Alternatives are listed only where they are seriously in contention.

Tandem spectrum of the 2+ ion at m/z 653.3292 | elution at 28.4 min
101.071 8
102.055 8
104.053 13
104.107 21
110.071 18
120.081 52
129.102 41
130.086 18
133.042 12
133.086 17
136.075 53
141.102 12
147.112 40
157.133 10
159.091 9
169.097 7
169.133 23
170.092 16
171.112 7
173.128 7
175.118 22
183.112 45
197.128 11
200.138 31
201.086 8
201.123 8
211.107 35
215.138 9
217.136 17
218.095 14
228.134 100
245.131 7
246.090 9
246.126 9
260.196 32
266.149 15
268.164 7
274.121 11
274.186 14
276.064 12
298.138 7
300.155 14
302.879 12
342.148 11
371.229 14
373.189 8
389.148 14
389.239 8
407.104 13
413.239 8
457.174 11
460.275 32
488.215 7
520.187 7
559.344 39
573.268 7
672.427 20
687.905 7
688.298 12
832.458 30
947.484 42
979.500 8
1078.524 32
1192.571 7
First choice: LNMDC[Carbamidomethyl]IVAEIK
Confidence: 0.99
Other candidates: none in contention
Formula: C55H96N14O18S2
Precursor error: -2.3 ppm
Backbone bonds with an ion: 10 of 10
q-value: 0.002
Annotation: 102.055 imm(E) | 104.053 imm(M) | 129.102 y1-H2O | 130.086 y1-NH3 | 133.042 imm(C(cam)) | 147.112 y1 | 171.112 int VA | 200.138 a2 | 201.086 int AE | 211.107 b2-NH3 | 218.095 int NM-CO | 228.134 b2 | 246.090 int NM | 246.126 int C[Carbamidomethyl]I-CO | 260.196 y2 | 274.121 int C[Carbamidomethyl]I | 276.064 int DC[Carbamidomethyl] | 300.155 int VAE | 342.148 b3-NH3 | 371.229 y3-H2O | 373.189 int C[Carbamidomethyl]IV | 389.148 int DC[Carbamidomethyl]I | 389.239 y3 | 407.104 int MDC[Carbamidomethyl] | 413.239 int IVAE | 457.174 b4-NH3 | 460.275 y4 | 488.215 int DC[Carbamidomethyl]IV | 520.187 int MDC[Carbamidomethyl]I | 559.344 y5 | 672.427 y6 | 832.458 y7 | 947.484 y8 | 1078.524 y9 | 1192.571 y10

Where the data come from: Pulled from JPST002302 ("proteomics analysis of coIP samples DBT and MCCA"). The analysed material came from Mus musculus. Heart lysates in RIPA buffer immunoprecipitated with anti-DBT, anti-MCCA or IgG on protein G beads; tryptic peptides analysed label-free by nanoLC C18 on Q Exactive HF, positive ESI, data-dependent acquisition. Experimental condition: treatment: anti-MCCA antibody pull-down. Digestion enzyme: trypsin. How were the ions fragmented? By HCD.